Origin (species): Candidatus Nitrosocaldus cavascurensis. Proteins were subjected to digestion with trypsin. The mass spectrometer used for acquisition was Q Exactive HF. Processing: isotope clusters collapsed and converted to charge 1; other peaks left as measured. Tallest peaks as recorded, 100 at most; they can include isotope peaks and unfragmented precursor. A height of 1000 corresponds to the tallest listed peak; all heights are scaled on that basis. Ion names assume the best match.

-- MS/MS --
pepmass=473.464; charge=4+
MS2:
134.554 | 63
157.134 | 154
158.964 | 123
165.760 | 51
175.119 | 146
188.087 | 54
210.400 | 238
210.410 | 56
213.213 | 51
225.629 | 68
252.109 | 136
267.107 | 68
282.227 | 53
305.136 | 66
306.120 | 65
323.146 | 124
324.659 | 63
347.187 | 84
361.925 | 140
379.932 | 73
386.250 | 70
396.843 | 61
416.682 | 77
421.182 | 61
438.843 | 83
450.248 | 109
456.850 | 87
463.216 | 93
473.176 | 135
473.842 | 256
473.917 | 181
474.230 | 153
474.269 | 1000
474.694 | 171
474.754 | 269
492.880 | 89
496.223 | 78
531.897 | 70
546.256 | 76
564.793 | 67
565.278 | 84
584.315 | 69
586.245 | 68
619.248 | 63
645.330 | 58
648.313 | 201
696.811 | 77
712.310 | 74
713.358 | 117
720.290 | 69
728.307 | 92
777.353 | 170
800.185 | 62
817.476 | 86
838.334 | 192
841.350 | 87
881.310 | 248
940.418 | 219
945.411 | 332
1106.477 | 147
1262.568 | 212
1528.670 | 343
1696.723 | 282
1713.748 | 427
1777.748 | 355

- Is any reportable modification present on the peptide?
  Yes, oxidation on M12 and oxidation on M15.

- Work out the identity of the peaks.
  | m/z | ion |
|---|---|
| 157.13 | a2 |
| 175.12 | y1 |
| 225.63 | y3^2+ |
| 323.15 | int(ANH) |
| 386.25 | y3-CH4SO |
| 421.18 | y6^2+ |
| 450.25 | y3 |
| 565.28 | b5 |
| 648.31 | y5-CH4SO |
| 712.31 | y5 |
| 728.31 | y12^2+ |
| 777.35 | y6-CH4SO |
| 841.35 | y6 |
| 940.42 | y7 |
| 1106.48 | y9-CH4SO |
| 1262.57 | y11-CH4SO |
| 1528.67 | y13-CH4SO |
| 1713.75 | y15-CH4SO |
| 1777.75 | y15 |

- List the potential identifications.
  IANHEGVDDVEM[+15.9949]DKM[+15.9949]R
Est. probability: 0.99

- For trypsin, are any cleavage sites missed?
  Count: 1. Location: after K14.

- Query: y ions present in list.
  y1, y3, y5, y6, y7, y12 and y15.

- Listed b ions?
  b5.

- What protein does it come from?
  Subtilase family protein (Modular protein) (NCAV_1557, A0A2K5ASV5), residues 878 to 893.